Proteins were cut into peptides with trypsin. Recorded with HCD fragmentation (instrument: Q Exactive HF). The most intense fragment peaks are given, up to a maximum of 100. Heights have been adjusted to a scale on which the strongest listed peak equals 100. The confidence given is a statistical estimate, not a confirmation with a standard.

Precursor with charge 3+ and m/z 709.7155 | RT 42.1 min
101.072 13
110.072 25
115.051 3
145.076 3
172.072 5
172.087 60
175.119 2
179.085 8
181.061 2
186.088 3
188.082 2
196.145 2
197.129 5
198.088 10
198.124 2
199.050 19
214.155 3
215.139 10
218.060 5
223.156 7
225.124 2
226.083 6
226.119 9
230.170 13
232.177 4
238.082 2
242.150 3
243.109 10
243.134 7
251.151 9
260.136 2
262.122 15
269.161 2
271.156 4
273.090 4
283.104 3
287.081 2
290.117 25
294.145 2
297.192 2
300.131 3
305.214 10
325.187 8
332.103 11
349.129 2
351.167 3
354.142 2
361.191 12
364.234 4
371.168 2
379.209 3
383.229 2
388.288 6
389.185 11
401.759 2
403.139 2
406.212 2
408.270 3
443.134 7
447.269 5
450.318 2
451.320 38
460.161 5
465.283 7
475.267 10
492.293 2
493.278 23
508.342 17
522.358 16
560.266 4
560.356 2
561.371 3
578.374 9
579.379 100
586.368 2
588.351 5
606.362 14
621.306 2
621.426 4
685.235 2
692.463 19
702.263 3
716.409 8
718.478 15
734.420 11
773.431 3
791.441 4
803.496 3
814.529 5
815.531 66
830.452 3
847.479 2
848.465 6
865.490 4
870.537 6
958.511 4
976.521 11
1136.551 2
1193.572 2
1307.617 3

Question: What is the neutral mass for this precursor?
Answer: Take the m/z, subtract 1.00728, multiply what remains by 3, and you get 2126.125 Da.

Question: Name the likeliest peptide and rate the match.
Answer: EILHIQGGQC[+57.0215]GNQIGAK[+304.2071] (99%)

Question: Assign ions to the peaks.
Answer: immonium Q at 101.072, immonium H at 110.072, a2+ at 215.139, b2-H2O+ at 225.124, int(IGA) at 242.150, int(QGG) at 243.109, b2+ at 243.134, int(GNQ) at 300.131, intact tag at 305.214, int(C[+57.0215]GN) at 332.103, int(ILH) at 364.234, int(QGGQ) at 371.168, int(HIQ) at 379.209, int(GGQC[+57.0215]) at 403.139, y1+ at 451.320, int(QC[+57.0215]GN) at 460.161, a4+ at 465.283, b4-H2O+ at 475.267, int(LHIQ) at 492.293, b4+ at 493.278, y2+ at 522.358, b10-NH3++ at 560.266, y3-H2O+ at 561.371, y3+ at 579.379, b5-H2O+ at 588.351, b5+ at 606.362, y4+ at 692.463, b6-H2O+ at 716.409, b6+ at 734.420, b7-H2O+ at 773.431, b7+ at 791.441, y5-NH3+ at 803.496, b8-H2O+ at 830.452, b8+ at 848.465, b9-H2O+ at 958.511, b9+ at 976.521, b10+ at 1136.551, b11+ at 1193.572, b12+ at 1307.617

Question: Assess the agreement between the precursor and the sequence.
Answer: The expected m/z is 709.7148, making the error +0.9 ppm.